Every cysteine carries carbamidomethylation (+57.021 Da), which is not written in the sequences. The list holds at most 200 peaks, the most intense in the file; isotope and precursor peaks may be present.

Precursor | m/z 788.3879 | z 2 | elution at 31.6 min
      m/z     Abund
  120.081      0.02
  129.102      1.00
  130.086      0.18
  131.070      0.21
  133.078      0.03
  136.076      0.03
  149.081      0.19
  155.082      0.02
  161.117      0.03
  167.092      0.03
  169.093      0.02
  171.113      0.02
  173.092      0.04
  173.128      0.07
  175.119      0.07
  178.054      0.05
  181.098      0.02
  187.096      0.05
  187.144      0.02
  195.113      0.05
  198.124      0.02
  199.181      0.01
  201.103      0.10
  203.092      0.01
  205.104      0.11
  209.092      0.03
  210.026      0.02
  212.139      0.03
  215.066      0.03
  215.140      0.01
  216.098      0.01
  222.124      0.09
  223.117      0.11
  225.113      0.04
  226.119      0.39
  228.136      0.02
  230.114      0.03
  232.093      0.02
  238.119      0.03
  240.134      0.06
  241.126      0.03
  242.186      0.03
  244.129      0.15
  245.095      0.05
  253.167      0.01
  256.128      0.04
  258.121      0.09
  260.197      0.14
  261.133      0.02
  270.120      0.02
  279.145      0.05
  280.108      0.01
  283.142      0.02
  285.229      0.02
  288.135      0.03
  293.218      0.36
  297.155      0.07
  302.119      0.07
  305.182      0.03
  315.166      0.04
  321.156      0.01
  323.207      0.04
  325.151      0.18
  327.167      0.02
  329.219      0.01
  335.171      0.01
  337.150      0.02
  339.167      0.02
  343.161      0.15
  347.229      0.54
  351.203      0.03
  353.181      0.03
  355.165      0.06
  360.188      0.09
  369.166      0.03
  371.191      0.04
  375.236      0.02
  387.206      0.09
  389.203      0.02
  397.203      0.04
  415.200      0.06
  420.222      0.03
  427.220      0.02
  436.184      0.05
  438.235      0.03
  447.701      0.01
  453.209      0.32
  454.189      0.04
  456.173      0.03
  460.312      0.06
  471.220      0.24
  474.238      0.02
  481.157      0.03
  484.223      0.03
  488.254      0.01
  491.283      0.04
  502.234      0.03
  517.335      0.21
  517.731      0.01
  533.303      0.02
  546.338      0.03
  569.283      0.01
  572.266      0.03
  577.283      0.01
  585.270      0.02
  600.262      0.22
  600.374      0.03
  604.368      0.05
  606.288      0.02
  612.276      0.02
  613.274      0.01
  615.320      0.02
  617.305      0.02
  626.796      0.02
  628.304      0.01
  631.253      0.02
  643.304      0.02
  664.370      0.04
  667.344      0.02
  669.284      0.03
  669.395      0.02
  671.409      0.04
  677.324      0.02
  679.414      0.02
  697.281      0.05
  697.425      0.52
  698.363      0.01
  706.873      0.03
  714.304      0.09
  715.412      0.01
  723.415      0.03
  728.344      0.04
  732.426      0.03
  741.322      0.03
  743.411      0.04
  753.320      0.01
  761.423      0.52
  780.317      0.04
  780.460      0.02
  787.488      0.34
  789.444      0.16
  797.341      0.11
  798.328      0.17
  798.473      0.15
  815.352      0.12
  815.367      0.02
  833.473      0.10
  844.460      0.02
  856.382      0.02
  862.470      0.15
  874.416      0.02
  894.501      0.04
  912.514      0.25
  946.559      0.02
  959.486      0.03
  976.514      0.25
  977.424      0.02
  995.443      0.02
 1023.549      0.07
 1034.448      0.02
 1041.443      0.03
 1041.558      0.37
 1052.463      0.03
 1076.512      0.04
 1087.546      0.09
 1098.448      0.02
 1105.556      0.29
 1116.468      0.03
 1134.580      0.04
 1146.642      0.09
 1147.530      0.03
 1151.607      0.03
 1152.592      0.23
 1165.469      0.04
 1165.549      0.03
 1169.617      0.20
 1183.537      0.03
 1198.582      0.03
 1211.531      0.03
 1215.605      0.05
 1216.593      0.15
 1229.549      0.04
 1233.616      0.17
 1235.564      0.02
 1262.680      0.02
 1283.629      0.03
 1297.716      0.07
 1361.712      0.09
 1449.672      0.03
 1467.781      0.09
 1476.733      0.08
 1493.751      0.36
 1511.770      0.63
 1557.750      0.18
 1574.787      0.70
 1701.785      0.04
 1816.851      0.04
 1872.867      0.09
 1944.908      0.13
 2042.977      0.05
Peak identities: y1-H2O at 129.102, y3 at 347.229, y7-CH4SO at 697.425, y7 at 761.423, y10-CH4SO at 1041.558, b4-H2O at 453.209, y10 at 1105.556, y9-CH4SO at 912.514, y9 at 976.514, b4 at 471.220, b5 at 600.262, y5 at 517.335, y11-CH4SO at 1169.617, b3-H2O at 325.151, y1-NH3 at 130.086, y11 at 1233.616, b7-NH3 at 798.328, y8 at 862.470, b3 at 343.161, y8-CH4SO at 798.473, y11-NH3 at 1216.593, y2 at 260.197, b7 at 815.352, b7-H2O at 797.341, y10-H2O at 1087.546, y12 at 1361.712, b6 at 714.304, y13 at 1476.733, y12-CH4SO at 1297.716, int. PM(ox)G at 302.119, int. PM(ox)GI at 415.200, y4 at 460.312, b6-NH3 at 697.281, y11-H2O at 1215.605, y7-H2O at 743.411, a3 at 315.166, b11 at 1229.549, b4-NH3 at 454.189, y6 at 664.370, a5 at 572.266, b11-H2O at 1211.531, b2 at 215.066, y6-CH4SO at 600.374, y2-H2O at 242.186, b10 at 1116.468, b10-CH4SO at 1052.463, int. PM(ox)GIS at 502.234, y9-NH3 at 959.486, b11-CH4SO at 1165.549, b9-CH4SO at 995.443, b10-H2O at 1098.448, int. PM(ox)GISL at 615.320, y8-H2O at 844.460, y11²⁺ at 617.305, b8-H2O²⁺ at 447.701, y3-H2O at 329.219
Putative peptide: (ac)-GDKQENTPM(ox)GISLK
Conf.: confident
Modifications: acetylation on the N-terminus and oxidation on M9
Mass error: +0.1 ppm
Explained intensity: 48%
Bonds covered: 12 of 13
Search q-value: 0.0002
Protein match: Uncharacterized protein (LOC112282460, A9TM36)
Stretches of unproven order: L13-K14

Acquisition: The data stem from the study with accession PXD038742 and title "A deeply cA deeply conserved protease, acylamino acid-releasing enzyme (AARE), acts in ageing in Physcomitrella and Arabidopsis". Conditions of this sample: organism: Physcomitrella patens. Enzyme: trypsin. Mass spectrometer used: Q Exactive.